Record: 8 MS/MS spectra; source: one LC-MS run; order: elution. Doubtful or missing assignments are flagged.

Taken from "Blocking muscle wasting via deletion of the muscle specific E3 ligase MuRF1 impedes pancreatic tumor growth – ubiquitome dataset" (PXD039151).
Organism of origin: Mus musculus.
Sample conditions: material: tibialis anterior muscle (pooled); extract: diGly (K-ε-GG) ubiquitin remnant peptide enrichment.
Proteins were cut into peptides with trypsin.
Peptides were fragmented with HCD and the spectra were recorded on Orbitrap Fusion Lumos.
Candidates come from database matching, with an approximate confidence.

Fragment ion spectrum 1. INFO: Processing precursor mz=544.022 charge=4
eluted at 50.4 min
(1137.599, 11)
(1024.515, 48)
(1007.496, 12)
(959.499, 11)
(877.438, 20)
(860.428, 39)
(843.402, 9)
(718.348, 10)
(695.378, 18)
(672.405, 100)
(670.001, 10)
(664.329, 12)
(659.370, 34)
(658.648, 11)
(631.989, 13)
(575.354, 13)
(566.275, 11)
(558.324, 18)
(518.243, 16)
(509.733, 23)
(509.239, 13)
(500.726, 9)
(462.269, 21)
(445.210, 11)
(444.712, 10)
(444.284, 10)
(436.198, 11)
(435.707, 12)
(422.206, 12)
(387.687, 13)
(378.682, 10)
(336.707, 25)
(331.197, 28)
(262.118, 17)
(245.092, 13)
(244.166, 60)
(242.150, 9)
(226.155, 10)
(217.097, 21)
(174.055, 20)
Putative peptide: NC[Carbamidomethyl]LVGENFTIKIADFGMSR via the M+1 peak
How sure: 25%
Could also be: something else 75%
Peak assignments: 217.097 is y4-NH3++, 1007.496 is y9-NH3+, 1024.515 is y9+, 1137.599 is y10+

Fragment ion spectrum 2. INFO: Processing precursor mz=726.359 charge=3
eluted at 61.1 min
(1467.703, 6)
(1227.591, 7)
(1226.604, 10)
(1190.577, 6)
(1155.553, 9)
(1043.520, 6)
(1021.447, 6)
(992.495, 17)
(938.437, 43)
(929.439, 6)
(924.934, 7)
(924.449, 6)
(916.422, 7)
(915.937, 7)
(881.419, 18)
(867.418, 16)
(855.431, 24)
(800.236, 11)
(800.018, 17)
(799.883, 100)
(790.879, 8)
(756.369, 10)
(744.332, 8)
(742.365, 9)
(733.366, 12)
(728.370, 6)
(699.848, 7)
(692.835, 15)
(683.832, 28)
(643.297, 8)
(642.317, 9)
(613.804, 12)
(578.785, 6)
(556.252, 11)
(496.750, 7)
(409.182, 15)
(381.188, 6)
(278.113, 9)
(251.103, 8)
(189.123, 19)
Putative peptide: AEAHFSLVHYAGTVDYNIIG
How sure: 99%
Could also be: nothing close
Specificity: one end was not made by the enzyme
Peak assignments: 189.123 is y2+, 278.113 is internal YN, 381.188 is a4+, 409.182 is b4+, 496.750 is b9++, 556.252 is b5+, 613.804 is b11++, 642.317 is b12++, 683.832 is b13-H2O++, 692.835 is b13++, 728.370 is a7+, 733.366 is b14-H2O++, 742.365 is b14++, 756.369 is b7+, 790.879 is b15-H2O++, 799.883 is b15++, 855.431 is b8+, 881.419 is b16++, 929.439 is b17-H2O++, 938.437 is b17++, 992.495 is b9+, 1155.553 is b10+, 1226.604 is b11+

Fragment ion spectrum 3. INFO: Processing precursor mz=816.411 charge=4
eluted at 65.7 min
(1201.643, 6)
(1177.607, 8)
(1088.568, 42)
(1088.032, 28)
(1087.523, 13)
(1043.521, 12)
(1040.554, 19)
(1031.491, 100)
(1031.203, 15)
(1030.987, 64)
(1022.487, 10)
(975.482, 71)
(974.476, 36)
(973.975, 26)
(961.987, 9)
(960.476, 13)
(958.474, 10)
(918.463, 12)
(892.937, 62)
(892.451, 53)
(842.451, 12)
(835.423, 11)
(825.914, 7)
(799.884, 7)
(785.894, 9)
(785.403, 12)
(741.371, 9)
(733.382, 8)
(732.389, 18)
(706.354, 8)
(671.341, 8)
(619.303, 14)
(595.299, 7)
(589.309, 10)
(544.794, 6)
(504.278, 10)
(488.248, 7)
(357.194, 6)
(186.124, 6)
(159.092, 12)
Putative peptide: GKAEAHFSLVHYAGTVDYNIIGWLDK[GG]N[Deamidated]K via the M+1 peak
How sure: 70%
Could also be: something else 30%
Peak assignments: 159.092 is imm W, 186.124 is b2+, 357.194 is internal IGW, 488.248 is y7++, 504.278 is y3+, 544.794 is y8++, 589.309 is b11++, 595.299 is b17+++, 619.303 is y4+, 706.354 is b13++, 732.389 is y5+, 741.371 is b7+, 785.403 is b15++, 825.914 is b16-H2O++, 892.451 is b17++, 918.463 is y6+, 958.474 is y7-NH3+, 973.975 is b18++, 974.476 is b18++ isotope, 975.482 is y7+, 1022.487 is b19-NH3++, 1030.987 is b19++, 1031.491 is b19++ isotope, 1040.554 is b10+, 1087.523 is b20++, 1088.032 is b20++ isotope, 1088.568 is y8+, 1177.607 is b11+, 1201.643 is y9+

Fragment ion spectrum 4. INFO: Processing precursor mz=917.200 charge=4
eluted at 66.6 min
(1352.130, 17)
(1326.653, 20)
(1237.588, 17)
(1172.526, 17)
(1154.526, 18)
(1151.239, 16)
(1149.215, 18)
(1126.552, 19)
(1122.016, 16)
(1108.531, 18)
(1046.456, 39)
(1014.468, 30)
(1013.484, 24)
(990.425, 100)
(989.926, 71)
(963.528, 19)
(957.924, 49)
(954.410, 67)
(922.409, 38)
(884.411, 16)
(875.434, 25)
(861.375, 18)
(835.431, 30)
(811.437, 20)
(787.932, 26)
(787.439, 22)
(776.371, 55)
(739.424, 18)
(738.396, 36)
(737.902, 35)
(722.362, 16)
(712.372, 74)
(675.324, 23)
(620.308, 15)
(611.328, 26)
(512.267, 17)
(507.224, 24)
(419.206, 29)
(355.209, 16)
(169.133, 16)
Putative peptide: KSPFFDIKPVSIDVIAGESADFEC[Carbamidomethyl]HVTGAQPM[Oxidation]R via the M+1 peak
How sure: 75%
Could also be: KSPFFDIKPVSIDVIAGESADFEC[Carbamidomethyl]HVTGAQP[Oxidation]MR via the M+1 peak 15%
These differ only in where the modification sits.
Peak assignments, taking the likeliest candidate: 355.209 is y3-CH4SO+, 419.206 is y3+, 507.224 is internal PFFD, 611.328 is y6-CH4SO+, 620.308 is internal PFFDI, 675.324 is y6+, 712.372 is y7-CH4SO+, 722.362 is b6+, 737.902 is b13++, 776.371 is y7+, 787.439 is b14++, 811.437 is y8-CH4SO+, 835.431 is b7+, 861.375 is y15++, 875.434 is y8+, 922.409 is y17-CH4SO++, 954.410 is y17++, 957.924 is y18-CH4SO++, 963.528 is b8+, 989.926 is y18++, 990.425 is y18++ isotope, 1014.468 is y19-CH4SO++, 1046.456 is y19++, 1108.531 is y10-CH4SO+, 1154.526 is y10-H2O+, 1172.526 is y10+

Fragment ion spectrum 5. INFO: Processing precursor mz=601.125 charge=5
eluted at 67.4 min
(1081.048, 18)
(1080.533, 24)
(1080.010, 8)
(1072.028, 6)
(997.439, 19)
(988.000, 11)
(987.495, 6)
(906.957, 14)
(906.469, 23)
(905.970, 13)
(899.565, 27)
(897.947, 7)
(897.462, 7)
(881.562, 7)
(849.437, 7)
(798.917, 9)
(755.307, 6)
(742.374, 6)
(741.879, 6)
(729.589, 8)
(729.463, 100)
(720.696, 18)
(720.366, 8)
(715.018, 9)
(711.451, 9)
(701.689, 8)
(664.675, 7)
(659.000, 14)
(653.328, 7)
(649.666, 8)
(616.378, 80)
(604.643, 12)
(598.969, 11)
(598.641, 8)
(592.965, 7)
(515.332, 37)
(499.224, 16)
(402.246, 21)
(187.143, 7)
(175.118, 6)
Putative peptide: NKMEIHEDPKFLITNYQGILTLNIR via the M+1 peak
How sure: 60%
Could also be: NKMEIHEDPKFLITNYQ[Deamidated]GILTLNIR 15%; something else 25%
Peak assignments, taking the likeliest candidate: 175.118 is y1+, 402.246 is y3+, 499.224 is b8++, 515.332 is y4+, 616.378 is y5+, 711.451 is y6-H2O+, 720.366 is b18+++, 720.696 is b18+++ isotope, 729.463 is y6+, 741.879 is b12++, 742.374 is b12++ isotope, 881.562 is y8-H2O+, 897.462 is b15-NH3++, 899.565 is y8+, 905.970 is b15++, 906.469 is b15++ isotope, 987.495 is b16++, 988.000 is b16++ isotope, 997.439 is b8+

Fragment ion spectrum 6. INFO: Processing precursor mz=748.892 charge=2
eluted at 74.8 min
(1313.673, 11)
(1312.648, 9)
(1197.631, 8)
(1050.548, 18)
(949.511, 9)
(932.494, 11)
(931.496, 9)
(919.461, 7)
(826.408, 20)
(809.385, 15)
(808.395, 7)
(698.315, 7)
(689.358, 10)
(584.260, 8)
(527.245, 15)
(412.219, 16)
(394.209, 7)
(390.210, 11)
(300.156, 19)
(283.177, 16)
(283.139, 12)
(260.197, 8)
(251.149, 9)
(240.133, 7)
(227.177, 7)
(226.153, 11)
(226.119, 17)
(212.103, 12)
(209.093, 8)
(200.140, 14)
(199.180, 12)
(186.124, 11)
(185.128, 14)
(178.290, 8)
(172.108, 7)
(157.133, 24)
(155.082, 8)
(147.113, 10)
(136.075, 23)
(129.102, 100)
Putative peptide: ALDFTQW[Dioxidation]LMVLK
How sure: 70%
Could also be: ALDFTQWLM[Dioxidation]VLK 15%; something else 15%
These differ only in where the modification sits.
Peak assignments, taking the likeliest candidate: 129.102 is y1-H2O+, 147.113 is y1+, 157.133 is a2+, 185.128 is b2+, 260.197 is y2+, 300.156 is b3+, 932.494 is y7-NH3+, 949.511 is y7+, 1050.548 is y8+, 1197.631 is y9+, 1312.648 is y10+

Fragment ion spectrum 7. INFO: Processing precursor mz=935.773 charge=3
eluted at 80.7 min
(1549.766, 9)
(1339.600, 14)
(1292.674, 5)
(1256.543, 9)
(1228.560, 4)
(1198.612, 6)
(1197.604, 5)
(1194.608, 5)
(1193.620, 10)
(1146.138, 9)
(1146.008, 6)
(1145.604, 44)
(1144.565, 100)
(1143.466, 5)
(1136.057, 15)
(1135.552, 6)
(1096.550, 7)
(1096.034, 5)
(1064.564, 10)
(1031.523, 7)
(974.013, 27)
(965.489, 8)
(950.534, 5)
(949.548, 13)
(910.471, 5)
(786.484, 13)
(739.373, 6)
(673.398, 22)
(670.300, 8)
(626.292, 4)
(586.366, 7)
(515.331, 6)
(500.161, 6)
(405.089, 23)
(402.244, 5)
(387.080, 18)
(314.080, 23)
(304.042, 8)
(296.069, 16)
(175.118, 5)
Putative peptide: C[Pyro-carbamidomethyl]C[Carbamidomethyl]TLPEDQRLPC[Carbamidomethyl]VEDYLSAILNR
How sure: 90%
Could also be: nothing close
Peak assignments: 175.118 is y1+, 304.042 is b2+, 387.080 is b3-H2O+, 402.244 is y3+, 405.089 is b3+, 500.161 is b4-H2O+, 515.331 is y4+, 586.366 is y5+, 626.292 is internal PEDQR, 673.398 is y6+, 739.373 is internal PEDQRL, 786.484 is y7+, 949.548 is y8+, 965.489 is y16-NH3++, 974.013 is y16++, 1031.523 is y17++, 1064.564 is y9+, 1096.034 is y18++, 1135.552 is y19-H2O++, 1136.057 is y19-NH3++, 1143.466 is b9+, 1144.565 is y19++, 1146.008 is b19++, 1193.620 is y10+, 1256.543 is b10+, 1292.674 is y11+, 1549.766 is y13+

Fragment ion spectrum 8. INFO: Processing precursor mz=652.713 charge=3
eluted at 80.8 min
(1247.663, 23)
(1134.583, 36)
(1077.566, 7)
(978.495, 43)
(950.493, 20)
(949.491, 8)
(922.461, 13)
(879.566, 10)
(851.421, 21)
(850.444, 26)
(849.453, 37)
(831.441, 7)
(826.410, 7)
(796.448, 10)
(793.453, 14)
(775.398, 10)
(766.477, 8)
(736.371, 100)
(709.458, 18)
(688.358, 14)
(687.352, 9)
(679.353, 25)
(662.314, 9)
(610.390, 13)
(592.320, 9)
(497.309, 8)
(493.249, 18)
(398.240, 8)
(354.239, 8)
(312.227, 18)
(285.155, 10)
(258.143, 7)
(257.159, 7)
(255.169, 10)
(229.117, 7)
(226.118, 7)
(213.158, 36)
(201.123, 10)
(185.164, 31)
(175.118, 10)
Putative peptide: LVVIGAGVIGVELGSVW[Trp->Kynurenin]QR
How sure: 85%
Could also be: something else 15%
Peak assignments: 175.118 is y1+, 185.164 is a2+, 201.123 is internal VE-CO, 213.158 is b2+, 229.117 is internal VE, 258.143 is internal LGS, 285.155 is internal GAGV, 312.227 is b3+, 493.249 is y3+, 592.320 is y4+, 610.390 is b7+, 679.353 is y5+, 709.458 is b8+, 736.371 is y6+, 831.441 is y7-H2O+, 849.453 is y7+, 879.566 is b10+, 978.495 is y8+, 1077.566 is y9+, 1134.583 is y10+, 1247.663 is y11+